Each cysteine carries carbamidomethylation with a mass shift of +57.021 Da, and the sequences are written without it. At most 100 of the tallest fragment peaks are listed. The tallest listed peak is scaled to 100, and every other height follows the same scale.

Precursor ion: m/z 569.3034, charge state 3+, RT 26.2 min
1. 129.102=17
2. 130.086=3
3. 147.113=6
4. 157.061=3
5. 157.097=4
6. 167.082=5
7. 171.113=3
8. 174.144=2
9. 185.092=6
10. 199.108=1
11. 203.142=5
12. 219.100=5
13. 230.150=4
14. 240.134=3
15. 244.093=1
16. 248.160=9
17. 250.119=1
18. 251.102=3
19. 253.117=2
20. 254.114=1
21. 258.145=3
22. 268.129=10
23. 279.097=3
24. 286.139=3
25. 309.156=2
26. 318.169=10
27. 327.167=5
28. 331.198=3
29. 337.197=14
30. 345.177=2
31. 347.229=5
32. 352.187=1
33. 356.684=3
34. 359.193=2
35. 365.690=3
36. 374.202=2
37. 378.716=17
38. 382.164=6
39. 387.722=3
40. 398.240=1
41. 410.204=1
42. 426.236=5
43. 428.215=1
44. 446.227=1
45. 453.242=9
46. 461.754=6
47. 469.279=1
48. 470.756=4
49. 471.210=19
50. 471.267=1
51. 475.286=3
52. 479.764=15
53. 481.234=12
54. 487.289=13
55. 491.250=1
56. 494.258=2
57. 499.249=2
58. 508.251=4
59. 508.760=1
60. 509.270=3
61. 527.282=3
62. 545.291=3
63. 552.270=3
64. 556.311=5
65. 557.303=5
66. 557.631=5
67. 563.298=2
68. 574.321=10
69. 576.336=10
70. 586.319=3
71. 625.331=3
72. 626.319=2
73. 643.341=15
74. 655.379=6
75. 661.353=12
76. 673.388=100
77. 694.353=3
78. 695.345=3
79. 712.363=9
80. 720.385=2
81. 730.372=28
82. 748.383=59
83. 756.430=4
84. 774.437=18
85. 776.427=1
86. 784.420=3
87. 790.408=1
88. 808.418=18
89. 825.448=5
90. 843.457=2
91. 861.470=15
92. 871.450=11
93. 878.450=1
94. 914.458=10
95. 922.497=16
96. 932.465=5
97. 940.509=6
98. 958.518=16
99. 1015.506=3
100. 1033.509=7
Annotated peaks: 147.11 is y1, 248.16 is y2, 347.23 is y3, 475.29 is y4, 576.34 is y5, 673.39 is y6, 337.20 is y6++, 774.44 is y7, 387.72 is y7++, 861.47 is y8, 958.52 is y9, 479.76 is y9++, 230.15 is b2, 374.20 is b4, 487.29 is b5, 574.32 is b6, 661.35 is b7, 748.38 is b8, 932.47 is b10, 1033.51 is b11, 129.10 is y1-H2O, 130.09 is y1-NH3, 655.38 is y6-H2O, 756.43 is y7-H2O, 378.72 is y7-H2O++, 843.46 is y8-H2O, 940.51 is y9-H2O, 470.76 is y9-H2O++, 469.28 is b5-H2O, 556.31 is b6-H2O, 643.34 is b7-H2O, 730.37 is b8-H2O, 365.69 is b8-H2O++, 914.46 is b10-H2O, 1015.51 is b11-H2O, 508.25 is b11-H2O++, 720.39 is a8, 563.30 is precursor-H2O+++, 157.10 is SP-CO internal, 167.08 is SP-H2O internal, 171.11 is GL internal, 185.09 is SP internal, 199.11 is TP internal, 240.13 is SGL-H2O internal, 258.15 is SGL internal, 268.13 is PST-H2O internal, 286.14 is PST internal, 309.16 is PTQ-H2O internal, 327.17 is PTQ internal, 345.18 is SGLS internal, 359.19 is TSGL internal, 426.24 is PTQV internal, 428.22 is TPTQ internal, 527.28 is PTQVT internal
Hits:
* KTSGLSSSPSTPTQVTK, confident, 99%
PTMs: none
Formula: C71H124N20O28
Calculated monoisotopic mass: 1704.8894 Da
Source protein: 5'-AMP-activated protein kinase subunit gamma-2 (PRKAG2, Q9UGJ0)
Taxon: Homo sapiens
Measured neutral mass: 1704.888 Da

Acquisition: Source organism: Homo sapiens. Proteins were digested with trypsin. Fragmentation by HCD.